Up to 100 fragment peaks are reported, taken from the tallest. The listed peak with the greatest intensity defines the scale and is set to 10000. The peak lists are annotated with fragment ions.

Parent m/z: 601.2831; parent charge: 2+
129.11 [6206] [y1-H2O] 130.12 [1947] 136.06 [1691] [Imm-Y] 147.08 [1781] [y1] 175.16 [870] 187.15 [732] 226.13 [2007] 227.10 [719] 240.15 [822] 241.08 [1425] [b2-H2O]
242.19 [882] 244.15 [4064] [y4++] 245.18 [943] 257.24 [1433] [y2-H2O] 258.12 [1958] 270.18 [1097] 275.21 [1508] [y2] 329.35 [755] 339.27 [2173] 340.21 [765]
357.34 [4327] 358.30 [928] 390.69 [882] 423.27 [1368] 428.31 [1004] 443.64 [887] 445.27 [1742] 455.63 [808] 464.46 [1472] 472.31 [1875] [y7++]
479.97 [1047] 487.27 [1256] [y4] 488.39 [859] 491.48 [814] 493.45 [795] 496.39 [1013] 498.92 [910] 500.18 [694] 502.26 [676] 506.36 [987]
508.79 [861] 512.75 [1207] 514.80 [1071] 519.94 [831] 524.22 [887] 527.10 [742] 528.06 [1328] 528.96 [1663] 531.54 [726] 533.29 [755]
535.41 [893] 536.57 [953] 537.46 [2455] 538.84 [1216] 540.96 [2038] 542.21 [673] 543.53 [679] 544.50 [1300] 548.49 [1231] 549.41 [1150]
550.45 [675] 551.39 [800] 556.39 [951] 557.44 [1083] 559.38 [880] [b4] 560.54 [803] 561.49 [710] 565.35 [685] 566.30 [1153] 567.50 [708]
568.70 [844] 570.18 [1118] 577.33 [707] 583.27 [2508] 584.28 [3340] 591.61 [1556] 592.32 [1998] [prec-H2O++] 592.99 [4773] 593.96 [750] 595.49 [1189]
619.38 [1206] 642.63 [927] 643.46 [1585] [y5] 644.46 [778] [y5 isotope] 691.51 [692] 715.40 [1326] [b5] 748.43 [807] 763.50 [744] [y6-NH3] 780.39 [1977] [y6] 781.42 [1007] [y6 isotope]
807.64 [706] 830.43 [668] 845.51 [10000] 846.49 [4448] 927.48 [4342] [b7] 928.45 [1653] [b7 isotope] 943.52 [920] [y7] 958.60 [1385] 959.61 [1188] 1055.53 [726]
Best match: (+42.01)-SEYHRPDQK (very high)
Calculated monoisotopic mass: 1200.5523 Da
Mass error: -0.6 ppm
Matched intensity: 26%
Protein match: transketolase (A0A913XI36)
Residues: 2-10
Protein's organism: Exaiptasia diaphana
Neutral mass: 1200.552 Da

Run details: organism=Exaiptasia diaphana. The sample: material: host tissue fraction (symbionts removed). The peptides result from digestion with trypsin. Peptides were fragmented with HCD and the spectra were recorded on Orbitrap Fusion Lumos. MS2 resolution: low (0.5 m/z tolerance).